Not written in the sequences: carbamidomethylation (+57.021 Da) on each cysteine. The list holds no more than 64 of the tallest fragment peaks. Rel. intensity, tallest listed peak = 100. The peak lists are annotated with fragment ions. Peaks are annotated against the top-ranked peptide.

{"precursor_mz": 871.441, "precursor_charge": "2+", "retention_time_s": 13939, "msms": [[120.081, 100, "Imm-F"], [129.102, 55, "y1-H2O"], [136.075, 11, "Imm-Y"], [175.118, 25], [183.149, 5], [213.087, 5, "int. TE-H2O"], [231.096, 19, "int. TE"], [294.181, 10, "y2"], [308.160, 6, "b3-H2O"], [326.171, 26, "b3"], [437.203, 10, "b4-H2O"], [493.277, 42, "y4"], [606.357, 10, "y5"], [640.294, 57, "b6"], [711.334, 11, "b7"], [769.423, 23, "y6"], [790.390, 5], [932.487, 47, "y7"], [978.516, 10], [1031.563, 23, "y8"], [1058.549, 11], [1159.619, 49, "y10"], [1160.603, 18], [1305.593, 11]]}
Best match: (-17.03)-QITEQGAVYYIAQFK
How sure: secure, 99%
PTMs: cyclisation to pyroglutamate on the N-terminus
Chemical formula: C82H120N18O24
Theoretical neutral mass: 1740.8723 Da
Matched intensity: 86%
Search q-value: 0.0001
Observed mass: 1740.867 Da

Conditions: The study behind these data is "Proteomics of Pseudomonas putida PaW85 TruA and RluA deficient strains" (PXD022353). This one is from Pseudomonas putida KT2440. The sample: strain: PaW85 (KT2440 isogenic); material: whole cells; genotype: rluA deletion; medium: M9 glucose + casamino acids; time: mid-log phase. Protease: trypsin. Instrument used: LTQ Orbitrap XL.